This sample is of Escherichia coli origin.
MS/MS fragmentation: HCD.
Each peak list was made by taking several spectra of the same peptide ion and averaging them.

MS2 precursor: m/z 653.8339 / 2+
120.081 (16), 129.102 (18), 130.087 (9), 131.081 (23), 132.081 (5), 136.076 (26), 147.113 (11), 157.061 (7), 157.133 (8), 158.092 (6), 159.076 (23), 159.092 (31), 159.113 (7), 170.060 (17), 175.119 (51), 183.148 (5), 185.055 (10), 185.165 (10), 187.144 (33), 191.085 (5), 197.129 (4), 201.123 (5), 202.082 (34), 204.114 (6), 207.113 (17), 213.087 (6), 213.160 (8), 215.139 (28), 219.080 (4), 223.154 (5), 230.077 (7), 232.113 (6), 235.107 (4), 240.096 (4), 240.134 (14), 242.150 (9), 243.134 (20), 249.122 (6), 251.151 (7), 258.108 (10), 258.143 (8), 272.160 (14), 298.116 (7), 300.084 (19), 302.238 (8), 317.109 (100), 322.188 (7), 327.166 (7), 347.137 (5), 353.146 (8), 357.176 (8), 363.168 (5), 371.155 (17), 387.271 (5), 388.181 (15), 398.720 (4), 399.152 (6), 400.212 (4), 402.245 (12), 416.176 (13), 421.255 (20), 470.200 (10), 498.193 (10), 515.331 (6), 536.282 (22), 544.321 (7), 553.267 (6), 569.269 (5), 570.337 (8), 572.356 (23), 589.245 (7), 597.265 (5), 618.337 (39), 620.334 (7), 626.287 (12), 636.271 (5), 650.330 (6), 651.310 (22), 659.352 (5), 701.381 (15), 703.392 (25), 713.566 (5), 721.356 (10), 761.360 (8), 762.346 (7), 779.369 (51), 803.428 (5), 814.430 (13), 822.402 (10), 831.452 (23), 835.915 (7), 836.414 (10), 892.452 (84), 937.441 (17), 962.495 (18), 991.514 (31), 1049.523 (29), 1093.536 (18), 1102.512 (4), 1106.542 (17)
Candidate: ASVSMQMGIQVR
Assignment confidence: near certain, 99%
Could also be: nothing close
PTMs: none
Elemental formula: C53H95N17O17S2
Monoisotopic mass: 1305.6533 Da
Source protein: Flagellar hook-basal body complex protein FliE (fliE, P0A8T5)
Taxon: Escherichia coli
Order not shown by the fragments: A1-S2, Q10-V11
Peak identities: y1 = 175.12 | y3 = 402.25 | y4 = 515.33 | y5 = 572.36 | y6 = 703.39 | y7 = 831.45 | y8 = 962.50 | y9 = 1049.52 | b2 = 159.08 | b3 = 258.14 | y1-17 = 158.09 | y7-17 = 814.43 | b3-18 = 240.13 | b4-18 = 327.17 | a2 = 131.08 | int SMQ = 347.14